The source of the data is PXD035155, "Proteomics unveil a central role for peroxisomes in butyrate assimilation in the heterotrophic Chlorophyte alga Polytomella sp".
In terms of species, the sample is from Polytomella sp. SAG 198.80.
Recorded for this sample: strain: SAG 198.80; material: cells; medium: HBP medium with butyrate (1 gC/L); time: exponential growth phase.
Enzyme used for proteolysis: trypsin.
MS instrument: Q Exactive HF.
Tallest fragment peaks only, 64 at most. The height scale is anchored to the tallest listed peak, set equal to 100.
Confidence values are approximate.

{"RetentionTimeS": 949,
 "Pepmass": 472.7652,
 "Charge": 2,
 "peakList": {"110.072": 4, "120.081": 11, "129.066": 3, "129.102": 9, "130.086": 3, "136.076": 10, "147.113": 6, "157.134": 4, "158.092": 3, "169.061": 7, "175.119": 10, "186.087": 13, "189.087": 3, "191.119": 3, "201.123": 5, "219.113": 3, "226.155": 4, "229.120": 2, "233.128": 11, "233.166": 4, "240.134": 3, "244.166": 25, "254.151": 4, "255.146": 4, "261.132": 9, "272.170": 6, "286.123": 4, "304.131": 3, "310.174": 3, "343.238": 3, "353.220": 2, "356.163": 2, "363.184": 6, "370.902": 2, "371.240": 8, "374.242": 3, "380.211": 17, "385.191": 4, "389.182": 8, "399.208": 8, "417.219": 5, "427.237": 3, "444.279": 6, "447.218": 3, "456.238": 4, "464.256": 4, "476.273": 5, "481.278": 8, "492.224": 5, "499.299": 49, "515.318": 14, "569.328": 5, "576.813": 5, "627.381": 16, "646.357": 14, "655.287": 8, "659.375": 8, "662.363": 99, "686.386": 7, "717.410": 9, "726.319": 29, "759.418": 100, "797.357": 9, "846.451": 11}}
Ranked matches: {"GQLMATVPK": 0.90}
Modifications: none
Formula: C41H73N11O12S
Mass error: -0.3 ppm
Explained intensity: 17%
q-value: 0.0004
From protein: Uncharacterized protein (PPAR00522_LOCUS17192, A0A7S0VAJ5)
Protein positions: 553-561
Measured neutral mass: 943.516 Da
Order not shown by the fragments: G1-Q2
Fragment matches:
| m/z | ion |
|---|---|
| 129.102 | y1-H2O |
| 130.086 | y1-NH3 |
| 147.113 | y1 |
| 158.092 | a2 |
| 169.061 | b2-NH3 |
| 186.087 | b2 |
| 226.155 | y2-H2O |
| 244.166 | y2 |
| 343.238 | y3 |
| 444.279 | y4 |
| 464.256 | p-NH3^2 |
| 515.318 | y5 |
| 646.357 | y6 |